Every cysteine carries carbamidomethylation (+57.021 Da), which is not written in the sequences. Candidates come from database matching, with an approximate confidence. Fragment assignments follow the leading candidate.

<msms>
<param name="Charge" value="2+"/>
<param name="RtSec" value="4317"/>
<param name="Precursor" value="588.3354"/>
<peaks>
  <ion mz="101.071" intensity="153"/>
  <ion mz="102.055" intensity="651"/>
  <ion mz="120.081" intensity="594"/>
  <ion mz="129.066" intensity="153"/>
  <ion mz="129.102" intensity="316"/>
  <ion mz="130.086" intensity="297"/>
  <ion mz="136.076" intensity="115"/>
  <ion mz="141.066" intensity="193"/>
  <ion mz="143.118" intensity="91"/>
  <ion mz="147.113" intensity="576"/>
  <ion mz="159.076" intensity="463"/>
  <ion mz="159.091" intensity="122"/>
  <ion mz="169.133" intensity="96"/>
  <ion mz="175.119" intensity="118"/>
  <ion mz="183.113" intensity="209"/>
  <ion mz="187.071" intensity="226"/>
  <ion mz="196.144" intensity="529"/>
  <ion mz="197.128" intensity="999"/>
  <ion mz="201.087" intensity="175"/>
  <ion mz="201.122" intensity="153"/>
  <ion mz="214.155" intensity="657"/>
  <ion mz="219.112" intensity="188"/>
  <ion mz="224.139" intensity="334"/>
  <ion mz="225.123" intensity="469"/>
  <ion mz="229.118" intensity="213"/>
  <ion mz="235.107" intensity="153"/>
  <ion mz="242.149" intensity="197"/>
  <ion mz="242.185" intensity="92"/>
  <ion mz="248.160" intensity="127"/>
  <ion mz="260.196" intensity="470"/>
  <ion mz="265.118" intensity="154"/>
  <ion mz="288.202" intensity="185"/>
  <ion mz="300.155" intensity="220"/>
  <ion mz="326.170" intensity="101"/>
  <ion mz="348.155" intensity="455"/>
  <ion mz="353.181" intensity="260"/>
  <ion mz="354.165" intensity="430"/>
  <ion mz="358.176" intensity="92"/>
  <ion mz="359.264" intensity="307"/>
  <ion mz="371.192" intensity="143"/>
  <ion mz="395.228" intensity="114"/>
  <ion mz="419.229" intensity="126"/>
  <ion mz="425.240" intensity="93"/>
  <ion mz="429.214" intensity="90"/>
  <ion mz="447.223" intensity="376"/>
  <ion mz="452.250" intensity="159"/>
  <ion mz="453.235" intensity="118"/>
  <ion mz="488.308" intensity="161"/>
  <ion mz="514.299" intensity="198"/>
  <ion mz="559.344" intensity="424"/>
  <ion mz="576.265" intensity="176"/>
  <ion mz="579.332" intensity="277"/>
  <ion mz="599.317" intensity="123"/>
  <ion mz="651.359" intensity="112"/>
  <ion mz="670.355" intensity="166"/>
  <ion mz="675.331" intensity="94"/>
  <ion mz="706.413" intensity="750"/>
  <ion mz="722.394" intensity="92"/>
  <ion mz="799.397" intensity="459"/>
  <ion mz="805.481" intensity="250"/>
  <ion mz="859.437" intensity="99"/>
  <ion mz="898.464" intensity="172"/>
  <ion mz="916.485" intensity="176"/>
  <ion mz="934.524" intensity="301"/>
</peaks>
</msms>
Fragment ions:
  147.113 y1 +K
  260.196 y2 +L
  359.264 y3 +V
  488.308 y4 +E
  559.344 y5 +A
  706.413 y6 +F
  805.481 y7 +V
  934.524 y8 +E
  242.149 b2 +QL
  371.192 b3 +E
  916.485 b8
  129.102 y1-H2O
  130.086 y1-NH3
  242.185 y2-H2O
  224.139 b2-H2O
  225.123 b2-NH3
  353.181 b3-H2O
  354.165 b3-NH3
  452.250 b4-H2O
  453.235 b4-NH3
  599.317 b5-H2O
  670.355 b6-H2O
  799.397 b7-H2O
  898.464 b8-H2O
  101.071 a1
  214.155 a2
  579.332 precursor-H2O²⁺
  201.087 int. AE
  201.122 int. EV-CO
  219.112 int. FA
  229.118 int. EV
  300.155 int. AEV
  348.155 int. FAE
  447.223 int. EVFA
  102.055 imm(E)
  120.081 imm(F)
ID: QLEVFAEVLK (confident)
Theoretical neutral mass: 1174.6598 Da; Cleavages seen: 8 of 9; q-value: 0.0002; Observed mass: 1174.656 Da; Order not shown by the fragments: Q1-L2

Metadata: Enzymatic digestion was performed using trypsin. Measured on Q Exactive HF (HCD).